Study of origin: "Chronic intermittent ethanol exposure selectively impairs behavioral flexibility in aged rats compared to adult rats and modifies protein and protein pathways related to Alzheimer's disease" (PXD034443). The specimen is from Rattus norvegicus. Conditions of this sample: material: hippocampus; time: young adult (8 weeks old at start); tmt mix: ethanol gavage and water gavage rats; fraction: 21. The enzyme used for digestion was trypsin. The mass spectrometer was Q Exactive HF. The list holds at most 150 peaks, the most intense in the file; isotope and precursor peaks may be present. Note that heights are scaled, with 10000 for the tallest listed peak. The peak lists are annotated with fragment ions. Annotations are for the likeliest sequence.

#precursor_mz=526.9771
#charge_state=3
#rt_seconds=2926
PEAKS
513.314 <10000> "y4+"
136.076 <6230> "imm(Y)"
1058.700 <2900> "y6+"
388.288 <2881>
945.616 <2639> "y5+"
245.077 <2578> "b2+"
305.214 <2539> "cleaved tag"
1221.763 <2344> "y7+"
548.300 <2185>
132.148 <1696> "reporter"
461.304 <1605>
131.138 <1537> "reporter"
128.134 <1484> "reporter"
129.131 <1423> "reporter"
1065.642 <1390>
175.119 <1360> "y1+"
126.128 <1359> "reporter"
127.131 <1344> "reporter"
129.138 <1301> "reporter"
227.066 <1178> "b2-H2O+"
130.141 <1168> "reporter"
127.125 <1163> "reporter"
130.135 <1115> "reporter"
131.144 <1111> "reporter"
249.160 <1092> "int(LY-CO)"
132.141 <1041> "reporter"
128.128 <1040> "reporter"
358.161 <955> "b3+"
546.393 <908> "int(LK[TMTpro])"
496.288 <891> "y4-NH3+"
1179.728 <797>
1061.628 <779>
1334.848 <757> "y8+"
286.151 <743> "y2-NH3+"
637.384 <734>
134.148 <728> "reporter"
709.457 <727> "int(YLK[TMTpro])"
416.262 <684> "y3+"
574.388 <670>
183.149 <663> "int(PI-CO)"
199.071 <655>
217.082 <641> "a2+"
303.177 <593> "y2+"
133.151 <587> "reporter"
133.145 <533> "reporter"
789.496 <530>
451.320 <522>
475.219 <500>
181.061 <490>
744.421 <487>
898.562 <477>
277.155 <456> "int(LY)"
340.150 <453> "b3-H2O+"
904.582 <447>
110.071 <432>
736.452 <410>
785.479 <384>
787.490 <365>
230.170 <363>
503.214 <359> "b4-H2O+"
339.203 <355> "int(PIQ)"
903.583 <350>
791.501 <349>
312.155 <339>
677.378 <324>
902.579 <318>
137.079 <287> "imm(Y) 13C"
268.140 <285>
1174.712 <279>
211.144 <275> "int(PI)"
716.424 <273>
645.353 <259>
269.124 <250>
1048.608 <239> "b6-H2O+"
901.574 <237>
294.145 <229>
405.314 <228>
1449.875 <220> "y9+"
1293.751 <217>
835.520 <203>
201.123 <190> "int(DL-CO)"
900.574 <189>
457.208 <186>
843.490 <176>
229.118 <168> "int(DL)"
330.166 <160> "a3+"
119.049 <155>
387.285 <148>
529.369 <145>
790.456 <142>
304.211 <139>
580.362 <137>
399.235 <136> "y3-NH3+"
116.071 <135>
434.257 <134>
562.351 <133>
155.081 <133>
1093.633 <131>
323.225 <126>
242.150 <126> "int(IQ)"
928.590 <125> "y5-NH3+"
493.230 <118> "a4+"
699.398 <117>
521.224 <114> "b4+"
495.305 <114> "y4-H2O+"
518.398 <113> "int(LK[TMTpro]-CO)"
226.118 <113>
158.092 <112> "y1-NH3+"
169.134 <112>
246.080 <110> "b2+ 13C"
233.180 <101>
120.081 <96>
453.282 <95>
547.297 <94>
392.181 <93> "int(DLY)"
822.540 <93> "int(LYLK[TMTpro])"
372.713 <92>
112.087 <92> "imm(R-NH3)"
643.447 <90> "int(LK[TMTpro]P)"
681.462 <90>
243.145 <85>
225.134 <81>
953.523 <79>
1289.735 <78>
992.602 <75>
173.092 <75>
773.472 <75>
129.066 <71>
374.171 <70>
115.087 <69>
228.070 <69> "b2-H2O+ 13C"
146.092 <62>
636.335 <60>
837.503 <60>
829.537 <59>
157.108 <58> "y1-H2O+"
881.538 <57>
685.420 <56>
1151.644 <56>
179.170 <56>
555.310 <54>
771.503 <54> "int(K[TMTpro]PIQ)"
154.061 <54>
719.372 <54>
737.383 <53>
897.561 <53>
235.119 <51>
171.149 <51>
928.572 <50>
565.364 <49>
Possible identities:
- EDLYLK[TMTpro]PIQR (0.99)
Molecular formula: C66[13C]7H120N16[15N]2O20
Calculated monoisotopic mass: 1577.9102 Da
Explained intensity: 71%
Backbone bonds with an ion: 9 of 9
Protein: Elongation factor 2 (Eef2, P05197)
Protein positions: 440-449